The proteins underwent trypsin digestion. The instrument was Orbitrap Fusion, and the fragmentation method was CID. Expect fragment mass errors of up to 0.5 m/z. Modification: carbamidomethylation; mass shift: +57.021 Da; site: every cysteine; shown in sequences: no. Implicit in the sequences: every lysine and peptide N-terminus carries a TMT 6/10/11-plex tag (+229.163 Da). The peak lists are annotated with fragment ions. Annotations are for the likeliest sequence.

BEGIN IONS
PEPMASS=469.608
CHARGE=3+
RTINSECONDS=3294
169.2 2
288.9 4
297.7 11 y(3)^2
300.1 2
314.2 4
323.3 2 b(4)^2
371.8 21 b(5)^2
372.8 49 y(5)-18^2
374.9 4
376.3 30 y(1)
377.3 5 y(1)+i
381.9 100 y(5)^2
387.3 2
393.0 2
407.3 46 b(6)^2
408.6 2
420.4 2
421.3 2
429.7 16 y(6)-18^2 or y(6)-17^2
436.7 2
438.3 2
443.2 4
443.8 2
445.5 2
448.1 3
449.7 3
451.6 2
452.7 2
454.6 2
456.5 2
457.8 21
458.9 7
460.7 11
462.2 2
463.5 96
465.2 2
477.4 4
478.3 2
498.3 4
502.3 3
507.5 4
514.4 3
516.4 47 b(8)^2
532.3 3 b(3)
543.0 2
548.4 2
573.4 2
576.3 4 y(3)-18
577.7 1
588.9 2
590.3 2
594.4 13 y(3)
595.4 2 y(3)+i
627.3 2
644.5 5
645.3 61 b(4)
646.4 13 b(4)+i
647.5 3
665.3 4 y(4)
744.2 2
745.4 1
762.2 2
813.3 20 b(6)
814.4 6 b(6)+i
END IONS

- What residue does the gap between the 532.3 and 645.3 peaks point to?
  Measured gap 113.0 versus residue mass 113.1: a match to leucine or isoleucine (L/I).

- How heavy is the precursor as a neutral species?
  1405.802 Da, from (m/z − 1.00728) × 3.

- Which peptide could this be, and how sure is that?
  QSSLPAMSK
Est. probability: 99%

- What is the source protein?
  Protein wntless homolog (WLS, Q5T9L3), residues 411 to 419.

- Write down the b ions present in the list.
  b3, b4, b5, b6 and b8.